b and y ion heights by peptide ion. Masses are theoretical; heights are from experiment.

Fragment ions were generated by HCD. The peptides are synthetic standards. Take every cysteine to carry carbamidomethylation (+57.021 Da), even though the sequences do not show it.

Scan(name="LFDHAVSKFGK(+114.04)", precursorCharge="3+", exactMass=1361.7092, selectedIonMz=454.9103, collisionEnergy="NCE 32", ions=[(257.126, 9, "b4++"), (261.156, 90, "y1"), (292.645, 4, "b5++"), (318.177, 24, "y2"), (376.187, 8, "b3"), (465.246, 20, "y3"), (494.272, 25, "y8++"), (513.246, 24, "b4"), (523.277, 100, "b9++"), (551.788, 22, "b10++"), (584.283, 49, "b5"), (593.341, 12, "y4"), (680.373, 33, "y5"), (683.351, 31, "b6"), (770.383, 13, "b7"), (779.441, 28, "y6"), (850.478, 27, "y7"), (898.478, 6, "b8"), (1045.547, 7, "b9")])

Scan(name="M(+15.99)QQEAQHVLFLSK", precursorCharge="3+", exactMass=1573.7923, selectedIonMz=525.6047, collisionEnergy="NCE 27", ions=[(147.113, 32, "y1"), (234.145, 55, "y2"), (276.101, 68, "b2"), (347.229, 18, "y3"), (404.160, 18, "b3"), (422.258, 59, "y7++"), (435.182, 59, "b7++"), (484.716, 36, "b8++"), (486.287, 14, "y8++"), (494.297, 36, "y4"), (521.806, 73, "y9++"), (533.202, 14, "b4"), (541.258, 23, "b9++"), (586.327, 100, "y10++"), (604.240, 9, "b5"), (607.381, 68, "y5"), (614.793, 18, "b10++"), (650.356, 86, "y11++"), (714.386, 14, "y12++"), (732.298, 9, "b6"), (843.509, 18, "y7")])

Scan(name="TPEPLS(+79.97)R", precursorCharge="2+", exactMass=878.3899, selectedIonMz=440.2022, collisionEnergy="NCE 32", ions=[(175.119, 15, "y1"), (199.108, 100, "b2"), (328.150, 27, "b3"), (342.117, 2, "y2"), (389.678, 1, "y6++"), (552.254, 9, "y4")])